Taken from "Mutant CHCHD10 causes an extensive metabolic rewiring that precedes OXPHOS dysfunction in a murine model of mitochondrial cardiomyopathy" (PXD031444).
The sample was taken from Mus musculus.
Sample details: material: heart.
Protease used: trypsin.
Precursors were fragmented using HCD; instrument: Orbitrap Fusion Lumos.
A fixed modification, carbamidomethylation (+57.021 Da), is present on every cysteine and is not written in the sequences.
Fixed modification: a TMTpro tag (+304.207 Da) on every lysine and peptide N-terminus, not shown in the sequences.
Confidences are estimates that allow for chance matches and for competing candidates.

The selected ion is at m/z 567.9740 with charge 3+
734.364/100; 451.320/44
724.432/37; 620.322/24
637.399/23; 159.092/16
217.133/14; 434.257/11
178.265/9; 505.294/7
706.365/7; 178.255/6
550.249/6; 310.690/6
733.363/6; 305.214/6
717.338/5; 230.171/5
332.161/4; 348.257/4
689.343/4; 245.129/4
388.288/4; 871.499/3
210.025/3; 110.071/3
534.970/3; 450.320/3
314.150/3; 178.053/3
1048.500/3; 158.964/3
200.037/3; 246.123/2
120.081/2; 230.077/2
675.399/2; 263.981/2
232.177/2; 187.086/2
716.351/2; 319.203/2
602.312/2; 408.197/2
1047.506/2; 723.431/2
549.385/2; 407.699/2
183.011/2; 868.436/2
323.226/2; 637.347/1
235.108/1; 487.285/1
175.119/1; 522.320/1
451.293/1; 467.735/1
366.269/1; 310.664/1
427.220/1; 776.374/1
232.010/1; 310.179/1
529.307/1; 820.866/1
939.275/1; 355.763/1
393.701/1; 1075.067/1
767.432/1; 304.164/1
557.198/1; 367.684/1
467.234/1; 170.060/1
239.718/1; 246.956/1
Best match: EADNPFSWK (prob. 99%)
Chemical formula: C66[13C]14H118N14[15N]4O22
Calculated mass: 1700.9019 Da
Share of listed intensity explained: 74%
Protein: Solute carrier family 12 member 7 (Slc12a7, Q9WVL3)
Location: 801-809
Taxon: Mus musculus
Observed mass: 1700.900 Da
Residues whose order the peaks leave open: none
Fragment annotation: 734.364 b4, 451.320 y1, 724.432 y3, 620.322 b3, 637.399 y2, 159.092 immonium W, 217.133 int(PF-CO), 434.257 b1, 505.294 b2, 706.365 a4, 310.690 y2-NH3 2+, 305.214 whole tag, 717.338 b4-NH3, 332.161 int(PFS), 245.129 int(PF), 871.499 y4, 314.150 int(PFS-H2O), 1048.500 b7-NH3, 120.081 immonium F, 230.077 int(DN), 716.351 b4-H2O, 319.203 y2 2+, 602.312 b3-H2O, 1047.506 b7-H2O, 235.108 int(FS), 487.285 b2-H2O